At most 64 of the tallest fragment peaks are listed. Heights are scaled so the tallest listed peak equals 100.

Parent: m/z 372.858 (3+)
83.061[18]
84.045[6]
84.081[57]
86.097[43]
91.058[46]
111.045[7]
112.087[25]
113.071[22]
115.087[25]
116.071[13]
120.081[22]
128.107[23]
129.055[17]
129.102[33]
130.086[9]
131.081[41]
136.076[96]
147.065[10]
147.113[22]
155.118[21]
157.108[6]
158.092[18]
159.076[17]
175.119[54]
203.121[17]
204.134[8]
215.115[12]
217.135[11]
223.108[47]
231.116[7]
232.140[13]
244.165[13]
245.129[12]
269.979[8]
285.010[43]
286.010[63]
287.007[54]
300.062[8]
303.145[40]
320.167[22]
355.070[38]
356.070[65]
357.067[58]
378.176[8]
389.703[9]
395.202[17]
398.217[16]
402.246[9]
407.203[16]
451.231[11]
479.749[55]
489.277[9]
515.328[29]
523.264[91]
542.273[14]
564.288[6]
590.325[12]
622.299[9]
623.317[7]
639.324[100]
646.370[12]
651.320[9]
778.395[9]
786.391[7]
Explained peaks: imm(R-NH3) at 112.087, imm(F) at 120.081, a2 at 131.081, imm(Y) at 136.076, y1-H2O at 157.108, y1-NH3 at 158.092, b2 at 159.076, y1 at 175.119, y2-NH3 at 215.115, y2 at 232.140, y5(2+) at 320.167, y3-NH3 at 378.176, y6-NH3(2+) at 389.703, y3 at 395.202, y6(2+) at 398.217, internal SYR at 407.203, y7(2+) at 479.749, y8(2+) at 523.264, y4 at 542.273, y5-NH3 at 622.299, y5 at 639.324, y6-NH3 at 778.395
Likeliest peptide: ASYRPFYGR (confidence 0.99)
Modified residues: none
Calculated mass: 1115.5512 Da
Matched intensity: 41%
Bonds covered: 8 of 8
Protein match: Sushi domain-containing protein (DPMN_149980, A0A9D4FIF1)
Location: 31-39
Species: Dreissena polymorpha
Neutral mass: 1115.552 Da
Order taken from the database: none

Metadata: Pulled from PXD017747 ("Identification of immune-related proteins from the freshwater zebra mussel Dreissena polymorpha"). Organism: Dreissena polymorpha. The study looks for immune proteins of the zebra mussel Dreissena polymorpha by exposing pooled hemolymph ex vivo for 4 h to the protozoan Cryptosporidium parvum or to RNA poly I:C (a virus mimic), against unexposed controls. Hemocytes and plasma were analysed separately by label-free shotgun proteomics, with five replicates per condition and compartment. Protease used: trypsin. Spectra were acquired on Q Exactive HF.